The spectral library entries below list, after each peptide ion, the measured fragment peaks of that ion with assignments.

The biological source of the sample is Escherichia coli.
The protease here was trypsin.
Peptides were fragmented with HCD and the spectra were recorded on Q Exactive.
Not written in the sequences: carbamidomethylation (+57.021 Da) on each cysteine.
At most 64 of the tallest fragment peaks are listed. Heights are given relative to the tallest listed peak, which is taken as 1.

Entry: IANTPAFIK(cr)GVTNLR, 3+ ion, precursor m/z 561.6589
	110.072|0.12
	120.081|0.24 "imm(F)"
	129.102|0.11
	130.065|0.05
	130.087|0.05
	133.086|0.19
	136.076|0.06
	141.102|0.03 "internal PA-CO"
	147.113|0.05
	152.107|1.00
	155.070|0.01
	157.134|0.09 "a2"
	169.097|0.10 "internal PA"
	169.134|0.07
	171.149|0.03
	175.119|0.10 "y1"
	177.113|0.06
	183.113|0.04 "internal VT-H2O"
	185.129|0.08 "b2"
	185.165|0.03
	188.103|0.02 "internal NT-CO"
	197.129|0.03
	201.124|0.05 "internal VT"
	213.160|0.03
	216.098|0.06 "internal NT"
	226.117|0.02
	229.118|0.02
	233.165|0.03
	239.148|0.03
	254.150|0.04 "internal K(cr)G"
	271.176|0.02 "a3"
	283.175|0.02
	288.203|0.03 "y2"
	299.173|0.03 "b3"
	309.159|0.02
	310.213|0.03 "internal IK(cr)"
	316.166|0.12 "internal PAF"
	353.218|0.03 "internal K(cr)GV"
	375.205|0.01
	400.220|0.06 "b4"
	401.254|0.04
	402.249|0.05 "y3"
	428.256|0.09 "y7 2+"
	429.253|0.06 "internal PAFI"
	446.276|0.04
	503.294|0.20 "y4"
	550.300|0.01 "b6-H2O"
	551.287|0.02 "b6-NH3"
	568.307|0.04 "b6"
	584.287|0.01
	602.365|0.08 "y5"
	625.366|0.01
	626.332|0.03
	642.367|0.04
	659.384|0.77 "y6"
	697.366|0.06 "b7-H2O"
	698.355|0.08 "b7-NH3"
	715.378|0.06 "b7"
	811.443|0.03 "b8-NH3"
	828.463|0.03 "b8"
	855.504|0.28 "y7"
	968.588|0.06 "y8"
	1115.649|0.03 "y9"
	1283.733|0.03
P(correct): 99%